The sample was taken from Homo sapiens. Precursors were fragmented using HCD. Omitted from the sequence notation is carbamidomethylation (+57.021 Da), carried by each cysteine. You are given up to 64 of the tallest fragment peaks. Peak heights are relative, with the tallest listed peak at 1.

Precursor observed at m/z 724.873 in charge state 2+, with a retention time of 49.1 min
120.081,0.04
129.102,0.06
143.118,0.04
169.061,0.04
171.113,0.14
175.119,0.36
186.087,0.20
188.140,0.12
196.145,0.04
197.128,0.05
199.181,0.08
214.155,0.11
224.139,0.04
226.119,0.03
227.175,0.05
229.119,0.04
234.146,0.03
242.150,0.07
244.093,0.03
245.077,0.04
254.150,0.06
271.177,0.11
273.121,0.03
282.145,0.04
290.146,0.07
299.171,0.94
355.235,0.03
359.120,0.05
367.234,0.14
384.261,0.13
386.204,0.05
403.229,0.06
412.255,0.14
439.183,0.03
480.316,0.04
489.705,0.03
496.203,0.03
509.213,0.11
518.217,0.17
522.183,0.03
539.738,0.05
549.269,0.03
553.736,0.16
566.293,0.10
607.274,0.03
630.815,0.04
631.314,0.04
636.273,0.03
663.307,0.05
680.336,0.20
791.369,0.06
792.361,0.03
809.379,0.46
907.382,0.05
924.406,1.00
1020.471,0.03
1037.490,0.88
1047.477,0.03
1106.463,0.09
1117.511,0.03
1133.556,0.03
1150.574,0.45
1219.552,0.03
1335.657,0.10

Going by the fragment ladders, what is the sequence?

The precursor at m/z 724.873 with charge 2+ has a neutral mass of 1447.731 Da.

y ions, from the C-terminus, starting at water plus a proton (19.018):
y1 175.119: +156.101 = R
y2 290.146: +115.027 = D
y3 403.229: +113.083 = L/I
y4 566.293: +163.064 = Y
y5 680.336: +114.043 = N
y6 809.379: +129.043 = E
y7 924.406: +115.027 = D
y8 1037.490: +113.084 = L/I
y9 1150.574: +113.084 = L/I
y11 1335.657: +185.083 = a gap that could be A + N, or G + Q
End of the y ladder to MH+: 113.08 = L/I

b ladder, starting at 1.007 for a proton, read from the N-terminus:
b2 171.113: +170.106 = a gap that could be A + V, or G + L/I
b3 299.171: +128.058 = Q
b4 412.255: +113.084 = L/I

Between the cleavages of b 171.113 and y 1335.657, by the precursor mass: 57.02 = G

LGQLIDENYLDR is the matched peptide, and its calculated mass is 1447.731 Da. The steps do not tell L from I, so the letters chosen there are not shown by the ladders.

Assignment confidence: firm
Matched peaks:
924.406,y7+
299.171,b3+
1037.490,y8+
809.379,y6+
1150.574,y9+
175.119,y1+
186.087,internal GQ
680.336,y5+
412.255,b4+
171.113,b2+
384.261,a4+
214.155,internal QL-CO
271.177,a3+
566.293,y4+
1335.657,y11+
199.181,internal LI-CO
290.146,y2+
242.150,internal QL
403.229,y3+
791.369,y6-H2O+
359.120,internal DEN
386.204,y3-NH3+
663.307,y5-NH3+
907.382,y7-NH3+
227.175,internal LI
631.314,y10-H2O++ isotope
143.118,a2+
245.077,internal DE
282.145,b3-NH3+
630.815,y10-H2O++
229.119,internal ID
522.183,internal DENY
1020.471,y8-NH3+
549.269,y4-NH3+
355.235,internal QLI
244.093,internal EN
1133.556,y9-NH3+
273.121,y2-NH3+